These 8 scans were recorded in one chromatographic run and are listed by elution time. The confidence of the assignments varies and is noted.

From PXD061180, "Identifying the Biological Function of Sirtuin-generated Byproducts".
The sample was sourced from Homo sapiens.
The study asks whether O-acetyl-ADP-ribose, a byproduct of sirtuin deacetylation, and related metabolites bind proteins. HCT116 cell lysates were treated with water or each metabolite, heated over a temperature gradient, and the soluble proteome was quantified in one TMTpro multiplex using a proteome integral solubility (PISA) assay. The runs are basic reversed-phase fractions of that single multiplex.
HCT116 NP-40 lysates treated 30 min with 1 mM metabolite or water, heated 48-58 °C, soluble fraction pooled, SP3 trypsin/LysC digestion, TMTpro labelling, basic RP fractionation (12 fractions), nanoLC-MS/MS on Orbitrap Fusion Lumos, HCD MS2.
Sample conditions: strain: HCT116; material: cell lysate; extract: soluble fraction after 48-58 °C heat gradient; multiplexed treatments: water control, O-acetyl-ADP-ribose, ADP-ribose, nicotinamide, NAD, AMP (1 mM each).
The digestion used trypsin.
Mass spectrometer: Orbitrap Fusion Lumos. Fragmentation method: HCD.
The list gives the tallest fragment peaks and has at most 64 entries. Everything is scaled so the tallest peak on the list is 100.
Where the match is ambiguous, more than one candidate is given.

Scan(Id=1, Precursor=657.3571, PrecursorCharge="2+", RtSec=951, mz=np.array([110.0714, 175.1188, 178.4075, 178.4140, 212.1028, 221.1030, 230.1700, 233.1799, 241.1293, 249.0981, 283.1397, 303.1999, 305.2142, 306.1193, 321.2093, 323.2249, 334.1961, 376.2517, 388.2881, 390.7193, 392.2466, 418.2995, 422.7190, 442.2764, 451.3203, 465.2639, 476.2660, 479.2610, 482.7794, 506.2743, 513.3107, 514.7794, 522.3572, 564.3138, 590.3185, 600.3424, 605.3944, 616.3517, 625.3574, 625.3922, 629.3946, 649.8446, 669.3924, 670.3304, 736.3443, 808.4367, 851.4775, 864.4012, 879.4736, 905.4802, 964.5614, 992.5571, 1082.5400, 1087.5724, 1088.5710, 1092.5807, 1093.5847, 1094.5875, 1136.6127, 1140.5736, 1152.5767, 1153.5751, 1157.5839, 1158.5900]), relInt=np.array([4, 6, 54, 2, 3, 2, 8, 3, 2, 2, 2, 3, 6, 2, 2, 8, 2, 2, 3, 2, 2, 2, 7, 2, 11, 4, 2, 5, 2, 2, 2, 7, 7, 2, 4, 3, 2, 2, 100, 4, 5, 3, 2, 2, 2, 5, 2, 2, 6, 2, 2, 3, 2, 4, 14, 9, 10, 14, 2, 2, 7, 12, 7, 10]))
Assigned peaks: 175.12 -> y1; 305.21 -> tag ion; 392.25 -> b1; 442.28 -> y4-CH4SO; 506.27 -> y4; 625.36 -> precursor-CH4SO++; 808.44 -> b5; 851.48 -> a6; 879.47 -> b6; 964.56 -> a7; 992.56 -> b7
Potential peptides:
- (tmtpro)-SLSSEALM(ox)R (65%)

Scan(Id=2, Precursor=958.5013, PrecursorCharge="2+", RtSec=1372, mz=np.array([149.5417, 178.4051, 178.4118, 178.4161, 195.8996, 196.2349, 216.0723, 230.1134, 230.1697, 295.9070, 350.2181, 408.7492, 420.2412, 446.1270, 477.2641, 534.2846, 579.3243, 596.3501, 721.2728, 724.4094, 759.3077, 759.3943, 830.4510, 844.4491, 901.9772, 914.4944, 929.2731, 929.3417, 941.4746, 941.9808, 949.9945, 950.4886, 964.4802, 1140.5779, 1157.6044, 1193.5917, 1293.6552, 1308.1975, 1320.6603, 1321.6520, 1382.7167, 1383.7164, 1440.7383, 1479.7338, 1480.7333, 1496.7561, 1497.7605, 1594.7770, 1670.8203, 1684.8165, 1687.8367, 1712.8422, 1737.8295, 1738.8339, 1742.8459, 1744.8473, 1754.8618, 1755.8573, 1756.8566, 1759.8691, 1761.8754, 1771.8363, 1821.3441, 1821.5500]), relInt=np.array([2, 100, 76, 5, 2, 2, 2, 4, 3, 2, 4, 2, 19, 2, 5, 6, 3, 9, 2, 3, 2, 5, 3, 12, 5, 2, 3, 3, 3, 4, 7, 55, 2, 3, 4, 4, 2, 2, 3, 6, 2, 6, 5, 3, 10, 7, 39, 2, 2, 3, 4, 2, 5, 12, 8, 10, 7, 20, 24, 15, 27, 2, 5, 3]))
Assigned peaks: 230.11 -> y2; 420.24 -> b1; 477.26 -> b2; 534.28 -> b3; 579.32 -> y5-NH3; 596.35 -> y5; 724.41 -> y6; 759.39 -> b5; 949.99 -> precursor-NH3++; 1140.58 -> y10-NH3; 1157.60 -> y10; 1320.66 -> b10; 1382.72 -> y12; 1479.73 -> y14-NH3; 1496.76 -> y14
Potential peptides:
- (tmtpro)-DGGPQGFTQQPLRPN (90%)
Modified residues: a TMTpro tag on the N-terminus; Monoisotopic mass: 1914.9873 Da; Share of listed intensity explained: 14%; Backbone bonds with an ion: 7 of 14; Specificity: one end was not made by the enzyme

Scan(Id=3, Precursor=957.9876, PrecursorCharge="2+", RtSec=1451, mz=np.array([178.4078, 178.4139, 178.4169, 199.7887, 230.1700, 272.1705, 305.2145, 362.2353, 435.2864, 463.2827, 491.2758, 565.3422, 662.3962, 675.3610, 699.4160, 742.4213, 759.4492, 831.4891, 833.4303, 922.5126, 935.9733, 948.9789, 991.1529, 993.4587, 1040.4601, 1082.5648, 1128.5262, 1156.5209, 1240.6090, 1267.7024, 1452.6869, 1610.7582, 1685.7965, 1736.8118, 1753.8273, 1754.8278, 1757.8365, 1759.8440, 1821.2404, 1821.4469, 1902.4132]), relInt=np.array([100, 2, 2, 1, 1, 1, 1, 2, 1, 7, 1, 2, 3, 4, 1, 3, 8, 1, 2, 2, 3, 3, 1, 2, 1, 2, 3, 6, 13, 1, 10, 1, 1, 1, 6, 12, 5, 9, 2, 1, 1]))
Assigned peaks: 272.17 -> y2; 305.21 -> tag ion; 362.24 -> b1; 435.29 -> a2; 463.28 -> b2; 565.34 -> y5; 662.40 -> y6; 675.36 -> b4; 742.42 -> y7-NH3; 759.45 -> y7; 833.43 -> b6; 922.51 -> y8; 948.98 -> precursor-H2O++; 993.46 -> b7; 1128.53 -> a8; 1156.52 -> b8; 1240.61 -> y11; 1452.69 -> y13
Potential peptides:
- (tmtpro)-GTPDGTC(cam)YPPPPVPR (99%)
Modified residues: a TMTpro tag on the N-terminus and carbamidomethylation on C7; Monoisotopic mass: 1913.9630 Da; Share of listed intensity explained: 32%; Backbone bonds with an ion: 9 of 14; Specificity: one end was not made by the enzyme

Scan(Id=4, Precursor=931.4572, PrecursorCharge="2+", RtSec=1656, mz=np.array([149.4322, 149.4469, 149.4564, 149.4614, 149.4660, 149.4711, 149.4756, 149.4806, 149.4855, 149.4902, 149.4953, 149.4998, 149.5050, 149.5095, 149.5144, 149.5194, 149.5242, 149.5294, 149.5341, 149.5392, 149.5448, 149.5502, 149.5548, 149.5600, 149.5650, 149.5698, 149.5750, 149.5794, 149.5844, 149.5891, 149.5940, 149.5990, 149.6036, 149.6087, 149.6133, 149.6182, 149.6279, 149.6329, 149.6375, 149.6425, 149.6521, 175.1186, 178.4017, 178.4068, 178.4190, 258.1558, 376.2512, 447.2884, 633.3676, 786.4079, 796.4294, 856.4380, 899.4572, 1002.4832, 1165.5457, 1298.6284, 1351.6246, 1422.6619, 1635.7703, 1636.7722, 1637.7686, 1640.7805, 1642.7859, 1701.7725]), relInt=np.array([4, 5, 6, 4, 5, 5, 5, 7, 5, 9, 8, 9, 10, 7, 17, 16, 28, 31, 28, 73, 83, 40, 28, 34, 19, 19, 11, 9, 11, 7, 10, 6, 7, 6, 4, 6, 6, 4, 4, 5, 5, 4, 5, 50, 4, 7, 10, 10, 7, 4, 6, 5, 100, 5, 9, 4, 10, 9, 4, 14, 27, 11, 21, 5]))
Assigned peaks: 175.12 -> y1; 258.16 -> y2-CH4SO; 376.25 -> b1; 447.29 -> b2; 633.37 -> b3; 786.41 -> y7-CH4SO; 796.43 -> b4; 899.46 -> precursor-CH4SO++; 1002.48 -> y9-CH4SO; 1165.55 -> y10-CH4SO; 1298.63 -> b9; 1351.62 -> y11-CH4SO; 1422.66 -> y12-CH4SO
Potential peptides:
- (tmtpro)-AAWYSEQASIEM(ox)R (70%)

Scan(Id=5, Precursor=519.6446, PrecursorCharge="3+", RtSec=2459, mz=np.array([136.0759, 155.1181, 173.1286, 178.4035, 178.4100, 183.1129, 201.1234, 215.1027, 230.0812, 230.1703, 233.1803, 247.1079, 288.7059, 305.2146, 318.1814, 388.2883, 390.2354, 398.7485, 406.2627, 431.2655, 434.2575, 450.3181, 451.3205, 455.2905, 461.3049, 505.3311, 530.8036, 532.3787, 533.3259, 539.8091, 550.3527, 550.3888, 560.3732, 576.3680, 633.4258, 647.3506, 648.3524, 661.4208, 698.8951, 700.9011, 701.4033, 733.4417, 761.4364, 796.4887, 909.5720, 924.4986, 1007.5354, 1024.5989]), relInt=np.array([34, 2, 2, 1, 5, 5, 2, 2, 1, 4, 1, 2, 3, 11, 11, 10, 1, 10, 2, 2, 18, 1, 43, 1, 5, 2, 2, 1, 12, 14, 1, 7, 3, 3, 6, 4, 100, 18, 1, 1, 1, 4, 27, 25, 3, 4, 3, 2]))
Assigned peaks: 136.08 -> immonium Y; 155.12 -> internal-T(-h2o)V-CO; 183.11 -> internal-T(-h2o)V; 215.10 -> internal-VD; 247.11 -> internal-YT(-h2o); 305.21 -> tag ion; 390.24 -> y4-NH3++; 398.75 -> y4++; 406.26 -> a1; 434.26 -> b1; 451.32 -> y1; 455.29 -> y5++; 505.33 -> a2; 532.38 -> y2-H2O; 533.33 -> b2; 550.39 -> y2; 633.43 -> y3; 648.35 -> b3; 733.44 -> a4; 761.44 -> b4; 796.49 -> y4; 909.57 -> y5; 924.50 -> b5; 1007.54 -> b6; 1024.60 -> y6
Potential peptides:
- (tmtpro)-EVDIYT(-h2o)VK(tmtpro) (90%)
Modified residues: a TMTpro tag on the N-terminus, dehydration on T6 and a TMTpro tag on K8; Monoisotopic mass: 1555.9107 Da; Share of listed intensity explained: 78%; Backbone bonds with an ion: 7 of 7

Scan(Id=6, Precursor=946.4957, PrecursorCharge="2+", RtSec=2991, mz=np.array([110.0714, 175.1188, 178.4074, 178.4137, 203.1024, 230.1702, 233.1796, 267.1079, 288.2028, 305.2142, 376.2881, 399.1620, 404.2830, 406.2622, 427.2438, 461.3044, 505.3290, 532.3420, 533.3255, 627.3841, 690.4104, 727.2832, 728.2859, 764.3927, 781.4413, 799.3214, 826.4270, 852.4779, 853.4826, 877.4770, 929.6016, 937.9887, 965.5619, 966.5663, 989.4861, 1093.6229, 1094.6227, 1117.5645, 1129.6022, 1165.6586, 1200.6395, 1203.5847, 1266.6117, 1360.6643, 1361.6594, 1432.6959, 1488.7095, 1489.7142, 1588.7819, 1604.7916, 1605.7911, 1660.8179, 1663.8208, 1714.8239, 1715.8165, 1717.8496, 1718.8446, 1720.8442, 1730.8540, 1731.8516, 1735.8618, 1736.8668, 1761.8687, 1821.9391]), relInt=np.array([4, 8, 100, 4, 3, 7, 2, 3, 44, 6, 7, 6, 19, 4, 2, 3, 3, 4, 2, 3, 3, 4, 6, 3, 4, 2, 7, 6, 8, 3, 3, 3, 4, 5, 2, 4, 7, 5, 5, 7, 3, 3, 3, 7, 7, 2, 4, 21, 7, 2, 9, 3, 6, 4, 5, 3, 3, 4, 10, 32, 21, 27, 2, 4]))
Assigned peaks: 175.12 -> y1; 288.20 -> y2; 305.21 -> tag ion; 376.29 -> a1; 404.28 -> b1; 461.30 -> b2; 532.34 -> b3; 690.41 -> b5; 937.99 -> precursor-NH3++; 1360.66 -> y13; 1361.66 -> y13 M+1; 1488.71 -> y15; 1604.79 -> b14
Potential peptides:
- (tmtpro)-VGASASD(-h2o)GSVC(cam)VLDLR (15%)
- (tmtpro)-VGASAS(-h2o)DGSVC(cam)VLDLR (10%)
- (tmtpro)-VGASASDGS(-h2o)VC(cam)VLDLR (10%)
- (tmtpro)-VGASASDGSVC(cam)VLD(-h2o)LR (5%)
Too few site-determining ions to place the modification firmly.

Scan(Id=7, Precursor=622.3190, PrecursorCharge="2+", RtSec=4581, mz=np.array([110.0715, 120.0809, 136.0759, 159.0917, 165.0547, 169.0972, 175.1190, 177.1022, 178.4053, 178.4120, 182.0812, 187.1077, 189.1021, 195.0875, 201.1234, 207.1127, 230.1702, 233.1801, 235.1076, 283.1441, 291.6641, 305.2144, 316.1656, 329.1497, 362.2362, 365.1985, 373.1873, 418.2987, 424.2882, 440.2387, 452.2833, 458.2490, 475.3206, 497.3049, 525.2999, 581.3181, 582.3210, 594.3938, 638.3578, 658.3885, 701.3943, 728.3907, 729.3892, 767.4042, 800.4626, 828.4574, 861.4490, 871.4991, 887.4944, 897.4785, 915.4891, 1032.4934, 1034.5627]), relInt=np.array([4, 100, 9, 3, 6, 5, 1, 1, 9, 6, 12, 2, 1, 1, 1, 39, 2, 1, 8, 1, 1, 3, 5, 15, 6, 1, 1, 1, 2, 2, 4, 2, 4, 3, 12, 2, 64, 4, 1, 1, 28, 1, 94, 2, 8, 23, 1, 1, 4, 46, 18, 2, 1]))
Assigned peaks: 120.08 -> immonium F; 136.08 -> immonium Y; 169.10 -> internal-VS-H2O; 182.08 -> y1; 187.11 -> internal-VS; 207.11 -> internal-SF-CO; 235.11 -> internal-SF; 305.21 -> tag ion; 329.15 -> y2; 362.24 -> b1; 497.30 -> a2; 525.30 -> b2; 582.32 -> b3; 701.39 -> a4; 729.39 -> b4; 800.46 -> a5; 828.46 -> b5; 887.49 -> a6; 897.48 -> b6-H2O; 915.49 -> b6
Potential peptides:
- (tmtpro)-GYGFVSFY (99%)
Modified residues: a TMTpro tag on the N-terminus; Monoisotopic mass: 1242.6246 Da; Share of listed intensity explained: 86%; Backbone bonds with an ion: 7 of 7; Specificity: one end was not made by the enzyme

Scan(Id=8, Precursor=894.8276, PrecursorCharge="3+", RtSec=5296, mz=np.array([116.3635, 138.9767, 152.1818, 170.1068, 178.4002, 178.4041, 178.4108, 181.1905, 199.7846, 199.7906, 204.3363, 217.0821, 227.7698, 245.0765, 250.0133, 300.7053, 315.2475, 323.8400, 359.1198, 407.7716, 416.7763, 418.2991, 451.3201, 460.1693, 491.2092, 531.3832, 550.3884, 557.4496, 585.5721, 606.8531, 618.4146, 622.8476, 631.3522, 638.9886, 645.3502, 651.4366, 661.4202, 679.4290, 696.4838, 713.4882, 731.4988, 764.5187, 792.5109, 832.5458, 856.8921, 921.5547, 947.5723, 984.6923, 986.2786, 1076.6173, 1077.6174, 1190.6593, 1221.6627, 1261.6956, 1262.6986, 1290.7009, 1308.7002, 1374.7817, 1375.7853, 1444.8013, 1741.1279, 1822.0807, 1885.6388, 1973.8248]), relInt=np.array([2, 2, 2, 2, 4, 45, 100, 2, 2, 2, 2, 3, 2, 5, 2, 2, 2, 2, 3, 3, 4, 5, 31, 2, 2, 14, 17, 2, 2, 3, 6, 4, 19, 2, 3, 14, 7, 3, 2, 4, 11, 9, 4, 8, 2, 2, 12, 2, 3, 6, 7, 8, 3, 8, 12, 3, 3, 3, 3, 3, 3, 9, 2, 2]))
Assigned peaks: 359.12 -> internal-DEN; 418.30 -> b1; 451.32 -> y1; 460.17 -> internal-TDEN; 531.38 -> b2; 550.39 -> y2; 618.41 -> b3; 661.42 -> y3-H2O; 679.43 -> y3; 713.49 -> b4-H2O; 731.50 -> b4; 792.51 -> y4; 832.55 -> b5; 921.55 -> y5; 947.57 -> b6; 1076.62 -> b7; 1077.62 -> b7 M+1; 1190.66 -> b8; 1221.66 -> y8; 1261.70 -> b9; 1262.70 -> b9 M+1; 1308.70 -> y9; 1374.78 -> b10; 1375.79 -> b10 M+1
Potential peptides:
- (tmtpro)-LISLTDENALSGNEELT(fo)VK(tmtpro) (85%)
Modified residues: a TMTpro tag on the N-terminus, formylation on T17 and a TMTpro tag on K19; Monoisotopic mass: 2681.4620 Da; Share of listed intensity explained: 39%; Backbone bonds with an ion: 16 of 18